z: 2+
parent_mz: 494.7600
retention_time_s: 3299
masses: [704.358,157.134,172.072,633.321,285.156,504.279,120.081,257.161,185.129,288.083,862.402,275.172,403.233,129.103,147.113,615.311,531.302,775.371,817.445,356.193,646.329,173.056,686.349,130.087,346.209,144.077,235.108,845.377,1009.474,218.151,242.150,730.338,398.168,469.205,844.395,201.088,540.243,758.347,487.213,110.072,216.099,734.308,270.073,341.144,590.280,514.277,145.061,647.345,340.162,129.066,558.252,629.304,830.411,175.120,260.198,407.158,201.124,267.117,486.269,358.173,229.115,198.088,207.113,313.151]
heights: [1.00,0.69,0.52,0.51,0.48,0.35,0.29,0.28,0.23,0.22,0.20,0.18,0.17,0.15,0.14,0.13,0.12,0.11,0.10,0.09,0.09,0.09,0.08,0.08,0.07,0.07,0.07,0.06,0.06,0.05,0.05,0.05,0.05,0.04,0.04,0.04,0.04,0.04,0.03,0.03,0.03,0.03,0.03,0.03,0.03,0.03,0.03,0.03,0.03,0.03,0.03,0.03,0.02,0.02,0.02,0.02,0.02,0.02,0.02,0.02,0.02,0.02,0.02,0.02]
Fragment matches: internal GA = 129.07, y1-H2O = 129.10, y1-NH3 = 130.09, a2 = 144.08, y1 = 147.11, internal AL-CO = 157.13, b2 = 172.07, internal AL = 185.13, internal AE = 201.09, y2-NH3 = 201.12, y2 = 218.15, a3 = 257.16, y3 = 275.17, b3 = 285.16, y4 = 346.21, b4 = 356.19, y5 = 403.23, y6-H2O = 486.27, y6 = 504.28, y7-H2O = 615.31, y7 = 633.32, y8-H2O = 686.35, y8 = 704.36, y9 = 817.45
Candidate: (carb)-GALAETGAGAK [99%]
PTMs: carbamylation on the N-terminus; Monoisotopic mass: 987.4985 Da; Bond coverage: 9 of 10; Source protein: Small ribosomal subunit protein uS5m (MRPS5, P82675); Protein positions: 101-111; Organism: Homo sapiens; Residues whose order the peaks leave open: G1-A2

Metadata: The sample was prepared from Homo sapiens. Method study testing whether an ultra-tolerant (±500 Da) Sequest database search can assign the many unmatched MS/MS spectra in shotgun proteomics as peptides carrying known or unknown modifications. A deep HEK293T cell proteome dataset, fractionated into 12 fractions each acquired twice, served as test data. Sample details: strain: HEK293T; material: cells; method: Q Exactive, data-dependent MS/MS. Digestion was done with trypsin. Which fragmentation method? HCD.